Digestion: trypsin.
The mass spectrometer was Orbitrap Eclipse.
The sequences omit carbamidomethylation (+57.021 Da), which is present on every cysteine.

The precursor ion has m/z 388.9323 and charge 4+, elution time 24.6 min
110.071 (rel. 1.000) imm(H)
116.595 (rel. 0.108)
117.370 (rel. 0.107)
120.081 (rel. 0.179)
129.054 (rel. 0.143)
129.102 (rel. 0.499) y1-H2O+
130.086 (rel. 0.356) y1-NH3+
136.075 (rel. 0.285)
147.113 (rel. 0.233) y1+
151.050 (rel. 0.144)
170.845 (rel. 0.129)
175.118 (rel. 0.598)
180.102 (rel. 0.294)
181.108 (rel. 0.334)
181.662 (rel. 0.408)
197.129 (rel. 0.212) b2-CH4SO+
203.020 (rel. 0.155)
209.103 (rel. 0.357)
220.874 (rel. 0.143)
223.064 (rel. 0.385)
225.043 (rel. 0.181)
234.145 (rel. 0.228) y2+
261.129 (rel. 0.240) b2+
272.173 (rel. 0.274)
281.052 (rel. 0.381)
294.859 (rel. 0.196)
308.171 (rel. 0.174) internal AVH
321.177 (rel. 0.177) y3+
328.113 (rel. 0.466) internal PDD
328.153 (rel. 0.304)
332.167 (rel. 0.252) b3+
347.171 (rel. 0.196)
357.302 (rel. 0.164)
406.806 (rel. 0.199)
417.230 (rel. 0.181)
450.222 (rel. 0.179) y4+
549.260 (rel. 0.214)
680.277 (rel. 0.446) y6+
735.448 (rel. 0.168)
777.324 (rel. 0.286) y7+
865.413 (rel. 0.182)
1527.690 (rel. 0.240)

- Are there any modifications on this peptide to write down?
  The answer is yes: oxidation on M2.

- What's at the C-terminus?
  It is lysine (K).

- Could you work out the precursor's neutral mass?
  Result 1551.700 Da; calc: (m/z − 1.00728) × 4.

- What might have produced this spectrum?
  LM(+15.99)AVHAHPDDESSK (confidence 99%)

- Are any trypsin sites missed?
  No, none.